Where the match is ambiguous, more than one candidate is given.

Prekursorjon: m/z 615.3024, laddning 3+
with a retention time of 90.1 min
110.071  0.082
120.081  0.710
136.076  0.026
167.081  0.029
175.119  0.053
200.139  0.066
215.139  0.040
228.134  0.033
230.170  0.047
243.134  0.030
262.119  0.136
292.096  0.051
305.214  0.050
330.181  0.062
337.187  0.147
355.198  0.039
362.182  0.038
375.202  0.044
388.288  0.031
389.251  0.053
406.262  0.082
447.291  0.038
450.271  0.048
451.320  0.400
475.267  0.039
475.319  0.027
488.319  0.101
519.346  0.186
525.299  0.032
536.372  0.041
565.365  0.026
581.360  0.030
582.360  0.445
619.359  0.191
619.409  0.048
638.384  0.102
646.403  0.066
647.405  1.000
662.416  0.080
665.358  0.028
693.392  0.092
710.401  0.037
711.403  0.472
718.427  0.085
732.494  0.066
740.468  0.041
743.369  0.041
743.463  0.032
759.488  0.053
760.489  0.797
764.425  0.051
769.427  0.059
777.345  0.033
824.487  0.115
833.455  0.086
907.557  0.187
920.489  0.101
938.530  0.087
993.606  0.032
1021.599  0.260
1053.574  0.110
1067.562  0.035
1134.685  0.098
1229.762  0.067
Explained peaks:
y_1+ +R 175.119
y_3+ +TI 389.251
y_4+ +V 488.319
y_5+ +M 619.359
y_6+ +V 718.427
y_7+ +D 833.455
y_8+ +S 920.489
y_9+ +F 1067.562
b_3+ +SGM[+15.9949] 292.096
b_8+ 777.345
immonium F 120.081
Proposed peptides:
1. SGM[+15.9949]ISGLDFSDVMVTIR [98%]
Elemental formula: C78H130N20O27S2; Matched intensity: 19%; Cleavages seen: 9 of 16; Observed mass: 1842.885 Da; Order not fixed by the main ion series: S1-M3, I4-D8, T15-I16

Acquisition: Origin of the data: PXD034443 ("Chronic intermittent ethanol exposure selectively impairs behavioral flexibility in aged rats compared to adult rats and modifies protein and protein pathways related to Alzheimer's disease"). Organism of origin: Rattus norvegicus. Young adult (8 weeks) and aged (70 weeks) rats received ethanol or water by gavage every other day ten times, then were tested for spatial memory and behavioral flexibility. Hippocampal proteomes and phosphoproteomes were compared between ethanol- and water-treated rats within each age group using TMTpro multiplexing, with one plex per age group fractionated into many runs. Conditions of this sample: material: hippocampus; time: young adult (8 weeks old at start); tmt mix: ethanol gavage and water gavage rats; fraction: 20. Enzymatic digestion was performed using trypsin. Acquisition was done on Q Exactive HF.